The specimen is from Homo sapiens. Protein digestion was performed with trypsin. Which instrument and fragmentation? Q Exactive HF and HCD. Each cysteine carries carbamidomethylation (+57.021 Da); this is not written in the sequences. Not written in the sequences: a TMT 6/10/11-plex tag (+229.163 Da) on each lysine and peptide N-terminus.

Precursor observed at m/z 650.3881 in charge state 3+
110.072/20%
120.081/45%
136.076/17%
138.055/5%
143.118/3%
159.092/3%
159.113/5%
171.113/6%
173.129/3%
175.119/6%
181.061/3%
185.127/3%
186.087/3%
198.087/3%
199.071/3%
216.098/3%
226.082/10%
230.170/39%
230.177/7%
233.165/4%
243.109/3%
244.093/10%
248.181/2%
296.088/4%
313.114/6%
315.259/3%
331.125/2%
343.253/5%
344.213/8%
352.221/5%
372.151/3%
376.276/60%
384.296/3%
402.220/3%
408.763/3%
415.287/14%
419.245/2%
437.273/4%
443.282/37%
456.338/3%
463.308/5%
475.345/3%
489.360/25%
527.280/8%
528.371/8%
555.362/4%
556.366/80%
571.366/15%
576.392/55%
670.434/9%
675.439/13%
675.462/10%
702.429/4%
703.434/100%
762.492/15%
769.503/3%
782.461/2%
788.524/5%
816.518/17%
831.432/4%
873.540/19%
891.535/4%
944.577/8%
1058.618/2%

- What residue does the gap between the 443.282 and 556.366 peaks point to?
  They sit 113.084 apart, and that matches leucine or isoleucine (L/I) (residue mass 113.084).

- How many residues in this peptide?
  15 amino acid residues.

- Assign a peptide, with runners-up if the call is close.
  {"GGVLFIGANESVSLK": 0.99}

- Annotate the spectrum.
  703.434  b5
556.366  b4
376.276  y1
576.392  y3
120.081  imm. F
230.170  cleaved tag
443.282  b3
489.360  y2
873.540  b7
816.518  b6
762.492  y5
415.287  a3
675.439  a5
244.093  int. NE
226.082  int. NE-H2O
675.462  y4
344.213  b2
944.577  b8
528.371  a4
313.114  int. NES-H2O
171.113  int. IG
788.524  a6
891.535  y6
243.109  int. GAN
186.087  int. AN
216.098  int. NE-CO
143.118  int. IG-CO
372.151  int. GANE
331.125  int. NES
1058.618  b9

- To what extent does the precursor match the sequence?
  The calculated m/z equals 650.3872; accordingly, the error equals +1.3 ppm.

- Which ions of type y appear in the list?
  y1, y2, y3, y4, y5 and y6.

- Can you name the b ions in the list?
  b2, b3, b4, b5, b6, b7, b8 and b9.

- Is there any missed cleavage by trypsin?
  Count: 0.